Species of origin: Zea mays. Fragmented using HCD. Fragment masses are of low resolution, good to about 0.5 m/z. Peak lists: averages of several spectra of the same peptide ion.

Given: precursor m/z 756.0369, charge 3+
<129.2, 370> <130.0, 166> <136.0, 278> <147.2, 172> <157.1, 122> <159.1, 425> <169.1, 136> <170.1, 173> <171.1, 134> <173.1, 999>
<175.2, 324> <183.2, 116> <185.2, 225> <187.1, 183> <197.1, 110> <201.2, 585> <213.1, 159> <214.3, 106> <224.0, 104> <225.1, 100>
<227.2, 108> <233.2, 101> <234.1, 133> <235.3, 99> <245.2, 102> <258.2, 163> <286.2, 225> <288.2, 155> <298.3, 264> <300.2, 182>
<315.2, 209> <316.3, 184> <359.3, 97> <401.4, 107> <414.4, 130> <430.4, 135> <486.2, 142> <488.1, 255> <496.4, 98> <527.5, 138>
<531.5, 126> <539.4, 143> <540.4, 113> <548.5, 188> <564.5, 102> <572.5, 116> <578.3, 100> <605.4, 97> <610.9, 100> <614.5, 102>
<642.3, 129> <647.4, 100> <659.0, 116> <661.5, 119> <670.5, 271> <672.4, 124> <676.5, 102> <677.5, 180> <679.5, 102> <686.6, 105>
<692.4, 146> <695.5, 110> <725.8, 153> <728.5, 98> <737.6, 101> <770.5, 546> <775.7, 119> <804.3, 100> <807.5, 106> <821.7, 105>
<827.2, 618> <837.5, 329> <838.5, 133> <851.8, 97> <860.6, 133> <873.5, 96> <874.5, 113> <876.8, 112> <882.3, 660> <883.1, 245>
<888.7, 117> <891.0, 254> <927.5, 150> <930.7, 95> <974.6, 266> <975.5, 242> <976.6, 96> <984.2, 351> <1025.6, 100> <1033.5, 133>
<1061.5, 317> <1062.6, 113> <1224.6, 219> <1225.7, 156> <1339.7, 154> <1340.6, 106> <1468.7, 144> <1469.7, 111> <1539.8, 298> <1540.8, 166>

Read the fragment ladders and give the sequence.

The precursor at m/z 756.0369 with charge 3+ has a neutral mass of 2265.089 Da.

The y-ion series, read from the C-terminus, with a start of 19.018 (water plus a proton):
y1 175.2: +156.2 = R
y2 288.2: +113.0 = L/I
y3 401.4: +113.2 = L/I
y4 548.5: +147.1 = F
y5 677.5: +129.0 = E
y 837.5: +160.0 = a gap that fits C + G (order open)
y 974.6: +137.1 = H
y 1061.5: +86.9 = S
y 1224.6: +163.1 = Y
y 1339.7: +115.1 = D
y 1468.7: +129.0 = E
y 1539.8: +71.1 = A
Beyond the last y ion, up to the whole peptide (MH+): 726.3 = an unassigned stretch

The b series is read from the N-terminus and starts from a proton (1.007):
b2 201.2: +200.2 = a gap that fits A + E, or C + P, or L/I + S, or T + V (order open)
b3 300.2: +99.0 = V
b4 486.2: +186.0 = W
b 927.5: +441.3 = an unassigned stretch

From b 486.2, y 1539.8 and the neutral mass: 241.1 = a gap that fits K/Q + L/I (order open)

Combined: [200.2]VW[241.1]AEDYSH[160.0]EFLLR. These steps give only the mass of each gap. Mass does not tell L from I, so L stands for either.

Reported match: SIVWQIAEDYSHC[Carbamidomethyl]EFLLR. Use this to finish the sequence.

- SI: calculated 200.116, observed 200.2
- QI: calculated 241.143, observed 241.1
- C[Carbamidomethyl]: calculated 160.031, observed 160.0
The peptide's calculated mass is 2265.089 Da.

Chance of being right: 99%
Peaks accounted for:
173.1	a2
827.2	y13(2+)
201.2	b2
770.5	y12(2+)
159.1	Imm-W
984.2	y15(2+)
837.5	y6
175.2	y1
1061.5	y8
1539.8	y12
136.0	Imm-Y
670.5	y10(2+)
974.6	y7
891.0	y14(2+)
1224.6	y9
548.5	y4
300.2	b3
677.5	y5
1540.8	y12 isotope
1225.7	y9 isotope
288.2	y2
1339.7	y10
927.5	b8
1468.7	y11
486.2	b4
1033.5	y16(2+)
838.5	y6 isotope
531.5	y8(2+) or y4-NH3
157.1	y1-H2O
183.2	b2-H2O
1062.6	y8 isotope
1469.7	y11 isotope
401.4	y3
1340.6	y10 isotope